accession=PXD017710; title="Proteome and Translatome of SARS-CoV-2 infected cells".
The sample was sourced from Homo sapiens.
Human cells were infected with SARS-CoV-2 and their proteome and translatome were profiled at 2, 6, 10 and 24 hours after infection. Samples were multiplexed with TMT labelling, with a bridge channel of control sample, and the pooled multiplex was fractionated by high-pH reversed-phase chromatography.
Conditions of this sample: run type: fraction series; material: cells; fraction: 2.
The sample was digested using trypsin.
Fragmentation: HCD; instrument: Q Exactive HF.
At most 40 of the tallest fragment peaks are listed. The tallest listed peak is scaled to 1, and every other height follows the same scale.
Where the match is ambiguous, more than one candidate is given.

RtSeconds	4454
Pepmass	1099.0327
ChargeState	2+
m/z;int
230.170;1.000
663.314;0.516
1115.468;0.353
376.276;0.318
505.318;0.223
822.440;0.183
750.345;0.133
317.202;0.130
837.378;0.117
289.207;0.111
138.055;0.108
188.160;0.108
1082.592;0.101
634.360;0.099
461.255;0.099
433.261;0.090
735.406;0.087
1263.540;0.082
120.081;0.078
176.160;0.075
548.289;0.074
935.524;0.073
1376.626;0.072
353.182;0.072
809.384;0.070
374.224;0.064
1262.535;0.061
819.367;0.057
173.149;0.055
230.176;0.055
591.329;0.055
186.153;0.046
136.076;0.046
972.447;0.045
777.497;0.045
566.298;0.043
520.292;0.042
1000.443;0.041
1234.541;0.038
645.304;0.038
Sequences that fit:
* (+229.16)-SGSSDSSYDFLSTEEK(+229.16) [99%]
Chemical formula: C88[13C]8H147N19[15N]2O37
Monoisotopic mass: 2196.0476 Da
Mass error: +1.5 ppm
Bonds covered: 15 of 15
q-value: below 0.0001
Protein: Specifically androgen-regulated gene protein (SARG, Q9BW04)
Location: 33-48
Organism: Homo sapiens
Stretches of unproven order: none
Fragment matches: imm F 120.081, imm Y 136.076, cleaved tag 230.170, a1 289.207, b1 317.202, b2 374.224, y1 376.276, a3 433.261, b3 461.255, y2 505.318, a4 520.292, b4 548.289, y3 634.360, b5-18 645.304, b5 663.314, y4 735.406, b6 750.345, a7 809.384, b7-18 819.367, y5 822.440, b7 837.378, y6 935.524, a8 972.447, b8 1000.443, y7 1082.592, b9 1115.468, a10 1234.541, b10 1262.535, b10+i 1263.540